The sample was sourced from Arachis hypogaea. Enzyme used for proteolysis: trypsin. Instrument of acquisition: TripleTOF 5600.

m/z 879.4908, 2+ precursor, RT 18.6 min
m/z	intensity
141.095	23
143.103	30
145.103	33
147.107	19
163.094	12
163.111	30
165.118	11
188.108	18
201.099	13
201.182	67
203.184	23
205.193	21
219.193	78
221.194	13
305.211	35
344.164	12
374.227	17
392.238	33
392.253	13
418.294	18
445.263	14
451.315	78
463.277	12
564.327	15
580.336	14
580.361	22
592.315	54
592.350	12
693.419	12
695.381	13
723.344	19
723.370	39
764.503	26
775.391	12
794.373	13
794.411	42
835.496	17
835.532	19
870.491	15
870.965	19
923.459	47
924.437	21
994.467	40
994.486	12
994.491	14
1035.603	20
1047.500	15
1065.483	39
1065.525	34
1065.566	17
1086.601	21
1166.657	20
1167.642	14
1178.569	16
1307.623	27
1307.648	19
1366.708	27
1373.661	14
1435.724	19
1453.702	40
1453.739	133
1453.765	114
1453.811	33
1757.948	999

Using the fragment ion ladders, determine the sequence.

With a charge of 2+, the precursor at m/z 879.4908 amounts to 1756.967 Da as a neutral molecule.

y ladder from the C-terminus, baseline water + proton = 19.018:
y1 451.315: +432.297 = K(+304.21)
y2 580.361: +129.046 = E
y(n) 835.532: +255.171 = a mass that would fit R + V
y(n) 1035.603: +200.071 = a mass that would fit A + E
y(n) 1166.657: +131.054 = M
From the end of the y ladder to the whole peptide (MH+): 591.32 = a mass that would fit T + W, after taking off the terminal +304.21

Series: b; read from: N-terminus; start: a proton (1.007):
b1 392.238: +391.231 = S with the terminal +304.21
b2 463.277: +71.039 = A
b3 592.315: +129.038 = E
b4 723.370: +131.055 = M
b5 794.411: +71.041 = A
b6 923.459: +129.048 = E
b7 994.486: +71.027 = A
b8 1065.525: +71.039 = A
b10 1307.648: +242.123 = a mass that would fit E + L/I
Whole peptide (MH+, less water) minus the last b ion: 432.32 = K(+304.21)

b 1065.525 plus y 580.361 differs from the neutral mass plus two protons by 113.10 = L/I

The matched peptide is (+304.21)-SAEMAEAALEK(+304.21), calculated mass 1756.949 Da. The steps do not tell L from I, so the letters chosen there are not shown by the ladders.

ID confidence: 99%
Marked peaks: 305.211 (whole tag), 392.238 (b(1)), 445.263 (b(2)-H2O), 451.315 (y(1)), 463.277 (b(2)), 564.327 (a(3)), 580.361 (y(2)), 592.315 (b(3)), 723.370 (b(4)), 794.411 (b(5)), 835.532 (y(5)), 870.491 (parent-H2O^2), 870.965 (parent-NH3^2), 923.459 (b(6)), 994.486 (b(7)), 1035.603 (y(7)), 1047.500 (b(8)-H2O), 1065.525 (b(8)), 1166.657 (y(8)), 1307.648 (b(10)), 1366.708 (y(10))